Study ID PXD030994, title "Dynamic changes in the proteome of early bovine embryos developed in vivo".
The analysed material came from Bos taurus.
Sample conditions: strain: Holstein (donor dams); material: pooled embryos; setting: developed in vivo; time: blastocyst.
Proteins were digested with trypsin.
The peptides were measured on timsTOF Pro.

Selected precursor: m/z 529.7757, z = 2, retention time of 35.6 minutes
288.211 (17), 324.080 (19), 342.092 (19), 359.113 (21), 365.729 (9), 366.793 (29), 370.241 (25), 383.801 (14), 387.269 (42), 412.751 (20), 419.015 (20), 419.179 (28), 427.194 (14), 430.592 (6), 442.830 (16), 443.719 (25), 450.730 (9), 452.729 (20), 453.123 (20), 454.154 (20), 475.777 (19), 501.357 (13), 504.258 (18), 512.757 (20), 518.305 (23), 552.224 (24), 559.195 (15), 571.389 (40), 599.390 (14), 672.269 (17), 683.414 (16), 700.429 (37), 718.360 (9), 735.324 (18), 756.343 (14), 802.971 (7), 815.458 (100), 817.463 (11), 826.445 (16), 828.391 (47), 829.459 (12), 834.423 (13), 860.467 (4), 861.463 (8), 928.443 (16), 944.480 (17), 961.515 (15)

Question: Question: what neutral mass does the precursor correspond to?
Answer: 1057.537 Da, the result of (m/z minus 1.00728) times 2.

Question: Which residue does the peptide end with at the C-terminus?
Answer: Arginine, written R.

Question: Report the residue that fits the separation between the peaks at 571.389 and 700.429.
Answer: The match is glutamate (E): gap 129.040, residue mass 129.043.

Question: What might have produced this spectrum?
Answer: DQDEAIVLR
ID confidence: 99%

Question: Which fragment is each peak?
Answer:
| m/z | ion |
|---|---|
| 342.092 | b3-NH3 |
| 359.113 | b3 |
| 370.241 | y3-NH3 |
| 387.269 | y3 |
| 559.195 | b5 |
| 571.389 | y5 |
| 700.429 | y6 |
| 815.458 | y7 |

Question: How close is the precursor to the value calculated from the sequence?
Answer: Error -3.3 ppm vs. calculated m/z 529.7775.

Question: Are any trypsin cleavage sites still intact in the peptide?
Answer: Count: 0.

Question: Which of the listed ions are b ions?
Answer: b3 and b5.